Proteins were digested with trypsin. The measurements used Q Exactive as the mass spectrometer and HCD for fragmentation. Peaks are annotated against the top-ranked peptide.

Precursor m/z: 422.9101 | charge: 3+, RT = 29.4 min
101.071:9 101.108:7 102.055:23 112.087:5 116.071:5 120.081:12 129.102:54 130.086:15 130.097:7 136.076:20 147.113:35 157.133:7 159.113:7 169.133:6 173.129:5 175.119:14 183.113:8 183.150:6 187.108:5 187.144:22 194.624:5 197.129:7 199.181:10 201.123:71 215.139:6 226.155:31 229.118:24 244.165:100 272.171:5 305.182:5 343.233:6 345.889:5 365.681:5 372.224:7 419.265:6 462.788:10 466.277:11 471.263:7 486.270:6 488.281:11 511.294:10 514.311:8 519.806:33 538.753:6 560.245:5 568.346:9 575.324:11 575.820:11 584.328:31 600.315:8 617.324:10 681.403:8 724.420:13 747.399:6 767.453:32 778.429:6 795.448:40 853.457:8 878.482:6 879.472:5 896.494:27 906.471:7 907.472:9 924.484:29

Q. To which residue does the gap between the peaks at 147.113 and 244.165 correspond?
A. Observed difference: 97.052. Matching residue: proline (P). Residue mass: 97.053.

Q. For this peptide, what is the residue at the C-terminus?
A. The residue is lysine (K).

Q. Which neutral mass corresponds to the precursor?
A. Evaluating 3 × (m/z − 1.00728) gives 1265.708 Da.

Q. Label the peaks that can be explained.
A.
* 147.113 = y1 +K
* 244.165 = y2 +P
* 372.224 = y4 +GA
* 568.346 = y6 +PV
* 419.265 = y8(2+) +IR
* 462.788 = y9(2+) +S
* 519.806 = y10(2+) +N
* 584.328 = y11(2+) +E
* 229.118 = b2 +VE
* 129.102 = y1-H2O
* 130.086 = y1-NH3
* 226.155 = y2-H2O
* 511.294 = y10-NH3(2+)
* 575.324 = y11-H2O(2+)
* 575.820 = y11-NH3(2+)
* 201.123 = a2
* 169.133 = int PV-CO
* 197.129 = int PV
* 471.263 = int NSIR
* 101.108 = imm. K
* 102.055 = imm. E
* 112.087 = imm. R-NH3

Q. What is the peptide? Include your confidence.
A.
* VENSIRPVGAPK (almost certain, 99%)

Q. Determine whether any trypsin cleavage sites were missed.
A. There are none.